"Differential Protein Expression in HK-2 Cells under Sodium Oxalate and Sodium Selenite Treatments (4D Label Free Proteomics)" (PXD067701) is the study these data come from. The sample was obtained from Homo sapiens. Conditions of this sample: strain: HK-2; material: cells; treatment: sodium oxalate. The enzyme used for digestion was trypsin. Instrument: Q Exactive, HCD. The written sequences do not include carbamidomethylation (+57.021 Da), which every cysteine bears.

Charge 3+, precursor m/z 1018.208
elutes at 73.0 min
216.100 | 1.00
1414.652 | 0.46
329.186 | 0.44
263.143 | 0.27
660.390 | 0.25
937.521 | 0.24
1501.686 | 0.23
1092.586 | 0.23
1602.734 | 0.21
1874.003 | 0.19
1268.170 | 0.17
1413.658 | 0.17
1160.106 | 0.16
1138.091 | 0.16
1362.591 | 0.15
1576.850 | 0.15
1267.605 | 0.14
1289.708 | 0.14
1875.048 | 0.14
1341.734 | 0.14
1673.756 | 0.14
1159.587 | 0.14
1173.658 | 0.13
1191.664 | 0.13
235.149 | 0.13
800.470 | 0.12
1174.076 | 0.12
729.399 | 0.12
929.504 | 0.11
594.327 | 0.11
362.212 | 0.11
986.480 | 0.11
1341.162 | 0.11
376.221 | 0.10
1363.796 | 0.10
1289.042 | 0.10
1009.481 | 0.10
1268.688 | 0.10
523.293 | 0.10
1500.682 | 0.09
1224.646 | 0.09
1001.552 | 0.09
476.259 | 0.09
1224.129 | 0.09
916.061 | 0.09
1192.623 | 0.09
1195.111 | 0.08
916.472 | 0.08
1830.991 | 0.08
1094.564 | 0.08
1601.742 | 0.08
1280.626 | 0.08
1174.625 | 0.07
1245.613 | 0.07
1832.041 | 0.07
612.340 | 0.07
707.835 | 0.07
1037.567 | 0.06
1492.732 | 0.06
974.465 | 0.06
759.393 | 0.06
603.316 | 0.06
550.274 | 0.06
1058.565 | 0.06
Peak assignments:
y7: 800.470
y8: 929.504
y9: 1092.586
y13: 1576.850
y16: 1874.003
y16^2: 937.521
y17^2: 1001.552
y18^2: 1058.565
y20^2: 1159.587
y21^2: 1195.111
b2: 216.100
b3: 329.186
b4: 476.259
y10-17: 1174.625
y12-18^2: 729.399
y23-17^2: 1280.626
Proposed peptides:
  SQIFSTASDNQPTVTIK[Carbamyl]VYEGERPLTK, probability 35%
  another sequence or form, probability 65%
Precursor neutral mass: 3051.602 Da